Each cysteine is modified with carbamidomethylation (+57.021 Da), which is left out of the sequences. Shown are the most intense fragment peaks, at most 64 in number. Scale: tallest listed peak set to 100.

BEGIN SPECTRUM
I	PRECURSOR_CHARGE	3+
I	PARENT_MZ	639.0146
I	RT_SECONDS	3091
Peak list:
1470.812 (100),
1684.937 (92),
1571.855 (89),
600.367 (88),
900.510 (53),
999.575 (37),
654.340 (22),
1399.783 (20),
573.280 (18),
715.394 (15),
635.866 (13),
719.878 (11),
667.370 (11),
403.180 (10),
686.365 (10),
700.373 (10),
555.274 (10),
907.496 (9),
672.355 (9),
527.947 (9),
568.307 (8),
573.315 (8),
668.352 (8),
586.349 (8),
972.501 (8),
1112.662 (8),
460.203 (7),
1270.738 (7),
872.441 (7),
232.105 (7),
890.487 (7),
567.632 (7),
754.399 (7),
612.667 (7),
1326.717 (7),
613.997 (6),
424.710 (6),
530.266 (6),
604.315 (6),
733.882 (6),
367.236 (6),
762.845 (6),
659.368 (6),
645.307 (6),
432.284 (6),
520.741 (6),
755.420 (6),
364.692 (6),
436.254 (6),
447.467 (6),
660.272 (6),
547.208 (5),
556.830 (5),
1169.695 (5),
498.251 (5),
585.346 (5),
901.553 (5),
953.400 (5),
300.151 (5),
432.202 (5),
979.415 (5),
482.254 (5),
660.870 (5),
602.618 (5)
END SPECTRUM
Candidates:
1. TEITAETGLVGKDPAVSVK, 0.99
Molecular formula: C83H143N21O30
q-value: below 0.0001
Marked peaks:
y15: 1470.812
y17: 1684.937
y16: 1571.855
y6: 600.367
y9: 900.510
y10: 999.575
y14: 1399.783
y7: 715.394
y13^2: 635.866
int(TAET): 403.180
y18^2: 907.496
y11: 1112.662
y13: 1270.738
b6: 645.307
y4: 432.284
y11^2: 556.830
y12: 1169.695
b5-18: 498.251
y12^2: 585.346

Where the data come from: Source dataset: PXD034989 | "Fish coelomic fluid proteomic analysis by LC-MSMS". Peptides were produced with trypsin as the protease. Acquired on timsTOF Pro.